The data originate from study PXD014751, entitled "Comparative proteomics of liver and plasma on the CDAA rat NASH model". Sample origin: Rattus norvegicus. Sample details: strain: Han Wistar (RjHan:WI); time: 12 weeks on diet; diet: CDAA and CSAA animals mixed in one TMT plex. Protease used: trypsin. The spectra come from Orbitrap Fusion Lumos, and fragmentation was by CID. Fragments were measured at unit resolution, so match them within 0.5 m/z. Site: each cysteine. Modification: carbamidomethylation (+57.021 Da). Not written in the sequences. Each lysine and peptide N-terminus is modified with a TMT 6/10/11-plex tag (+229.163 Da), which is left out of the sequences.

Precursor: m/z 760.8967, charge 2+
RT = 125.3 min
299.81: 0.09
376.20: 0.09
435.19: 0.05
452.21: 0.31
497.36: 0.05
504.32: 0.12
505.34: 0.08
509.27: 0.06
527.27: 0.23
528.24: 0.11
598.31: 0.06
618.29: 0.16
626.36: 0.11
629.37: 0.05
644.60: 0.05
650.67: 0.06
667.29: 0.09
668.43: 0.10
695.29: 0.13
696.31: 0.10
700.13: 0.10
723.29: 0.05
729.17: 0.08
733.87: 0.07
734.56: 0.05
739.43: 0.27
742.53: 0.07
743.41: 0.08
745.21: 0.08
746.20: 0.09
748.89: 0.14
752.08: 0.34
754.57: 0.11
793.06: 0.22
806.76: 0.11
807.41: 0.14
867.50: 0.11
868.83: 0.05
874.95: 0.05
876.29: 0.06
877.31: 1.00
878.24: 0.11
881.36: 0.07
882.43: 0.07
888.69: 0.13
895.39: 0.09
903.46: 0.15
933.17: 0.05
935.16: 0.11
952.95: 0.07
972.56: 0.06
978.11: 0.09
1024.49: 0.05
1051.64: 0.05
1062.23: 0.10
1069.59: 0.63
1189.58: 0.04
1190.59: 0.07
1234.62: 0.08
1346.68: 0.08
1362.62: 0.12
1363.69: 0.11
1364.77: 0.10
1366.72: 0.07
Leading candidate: GPIEQLSDYNR (high)
Mods: only the fixed ones
Precursor error: -3.0 ppm
Backbone bonds with an ion: 7 of 10
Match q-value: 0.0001
From protein: Cytochrome b-c1 complex subunit 1, mitochondrial (Uqcrc1, Q68FY0)
Taxon: Rattus norvegicus
Precursor neutral mass: 1519.779 Da
Marked peaks: {"435.19": "y3-NH3", "452.21": "y3", "497.36": "b3", "598.31": "a4", "618.29": "y10 2+", "626.36": "b4", "752.08": "prec-H2O 2+", "754.57": "b5", "867.50": "b6", "895.39": "y7", "1024.49": "y8", "1051.64": "b8-H2O", "1069.59": "b8", "1234.62": "y10", "1346.68": "b10"}